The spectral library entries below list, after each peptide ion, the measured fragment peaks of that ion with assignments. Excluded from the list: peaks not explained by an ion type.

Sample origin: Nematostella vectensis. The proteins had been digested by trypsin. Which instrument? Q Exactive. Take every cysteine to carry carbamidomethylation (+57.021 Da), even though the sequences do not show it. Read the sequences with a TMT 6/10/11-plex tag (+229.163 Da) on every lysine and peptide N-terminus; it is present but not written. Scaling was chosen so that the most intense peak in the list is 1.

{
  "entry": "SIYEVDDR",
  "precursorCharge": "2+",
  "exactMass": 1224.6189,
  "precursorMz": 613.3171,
  "mz": [102.055, 112.087, 136.075, 158.092, 175.119, 230.170, 273.118, 289.207, 290.145, 293.112, 317.201, 388.145, 402.291, 405.172, 412.275, 430.285, 504.240, 565.354, 593.348, 604.311, 694.395, 722.390, 796.345, 821.458, 909.426, 936.485, 1051.510],
  "ab": [0.032, 0.058, 0.061, 0.103, 0.768, 0.332, 0.099, 0.048, 1.000, 0.035, 0.196, 0.033, 0.080, 0.026, 0.022, 0.199, 0.060, 0.032, 0.144, 0.029, 0.067, 0.322, 0.063, 0.062, 0.030, 0.388, 0.100],
  "ion": ["imm E", "imm R-NH3", "imm Y", "y1-NH3", "y1", "tag ion", "y2-NH3", "a1", "y2", "internal YE", "b1", "y3-NH3", "a2", "y3", "b2-H2O", "b2", "y4", "a3", "b3", "prec-H2O++", "a4", "b4", "y6", "b5", "y7", "b6", "b7"]
}
Confidence: 0.99

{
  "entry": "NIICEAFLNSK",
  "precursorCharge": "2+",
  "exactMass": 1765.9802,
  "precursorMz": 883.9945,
  "mz": [230.169, 316.216, 344.211, 361.116, 376.274, 429.300, 457.295, 463.305, 542.384, 570.378, 577.347, 690.431, 702.413, 730.408, 831.455, 837.498, 859.449, 874.988, 902.492, 908.534, 930.486, 1037.578, 1049.559, 1077.554, 1190.637, 1197.606, 1304.677, 1310.690, 1423.775],
  "ab": [1.000, 0.116, 0.834, 0.051, 0.244, 0.420, 0.712, 0.315, 0.055, 0.434, 0.388, 0.281, 0.063, 0.183, 0.093, 0.255, 0.324, 0.099, 0.046, 0.270, 0.395, 0.150, 0.091, 0.302, 0.176, 0.382, 0.103, 0.293, 0.088],
  "ion": ["tag ion", "a1", "b1", "internal CEA", "y1", "a2", "b2", "y2", "a3", "b3", "y3", "y4", "a4", "b4", "a5", "y5", "b5", "prec-H2O++", "a6", "y6", "b6", "y7", "a7", "b7", "b8", "y8", "b9", "y9", "y10"]
}
Confidence: 0.99

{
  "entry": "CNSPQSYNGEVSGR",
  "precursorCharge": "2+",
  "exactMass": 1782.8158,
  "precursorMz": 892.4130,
  "mz": [112.087, 158.092, 175.118, 230.169, 319.172, 362.204, 390.199, 418.239, 504.242, 563.279, 591.274, 816.382, 903.415, 1193.549],
  "ab": [0.151, 0.192, 0.628, 1.000, 0.171, 0.309, 0.399, 0.296, 0.363, 0.282, 0.444, 0.219, 0.169, 0.227],
  "ion": ["imm R-NH3", "y1-NH3", "y1", "tag ion", "y3", "a1", "b1", "y4", "b2", "a3", "b3", "b5", "b6", "y11"]
}
Confidence: 0.99

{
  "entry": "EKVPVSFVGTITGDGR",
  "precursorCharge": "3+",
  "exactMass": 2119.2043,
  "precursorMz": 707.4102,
  "mz": [120.081, 158.092, 175.118, 230.169, 232.139, 688.473, 716.468, 776.386, 787.541, 815.536, 875.454, 983.662, 1011.657, 1098.688, 1109.553, 1217.761, 1227.745, 1245.756, 1305.674, 1344.823, 1401.846, 1484.881, 1502.892],
  "ab": [0.136, 0.137, 0.434, 0.514, 1.000, 0.129, 0.367, 0.428, 0.547, 0.633, 0.178, 0.371, 0.476, 0.514, 0.253, 0.291, 0.127, 0.434, 0.286, 0.236, 0.186, 0.157, 0.175],
  "ion": ["imm F", "y1-NH3", "y1", "tag ion", "y2", "a2", "b2", "y8", "a3", "b3", "y9", "a5", "b5", "b6", "y11", "a7", "b7-H2O", "b7", "y13", "b8", "b9", "b10-H2O", "b10"]
}
Confidence: 0.99

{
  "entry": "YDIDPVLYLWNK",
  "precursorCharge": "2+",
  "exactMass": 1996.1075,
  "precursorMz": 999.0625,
  "mz": [136.075, 159.091, 169.133, 197.128, 230.170, 310.211, 365.238, 376.275, 393.232, 490.317, 508.259, 593.349, 621.343, 676.396, 736.369, 789.481, 833.423, 904.495, 932.490, 952.542, 1045.575, 1065.628, 1208.637, 1261.747, 1321.723, 1376.774],
  "ab": [0.068, 0.053, 0.045, 0.050, 0.905, 0.057, 0.079, 0.259, 0.140, 0.268, 0.657, 0.041, 0.119, 0.287, 1.000, 0.162, 0.069, 0.046, 0.147, 0.110, 0.145, 0.092, 0.085, 0.234, 0.052, 0.031],
  "ion": ["imm Y", "imm W", "internal PV-CO", "internal PV", "tag ion", "internal PVL", "a1", "y1", "b1", "y2", "b2", "a3", "b3", "y3", "b4", "y4", "b5", "a6", "b6", "y5", "b7", "y6", "b8", "y8", "b9", "y9"]
}
Confidence: 0.99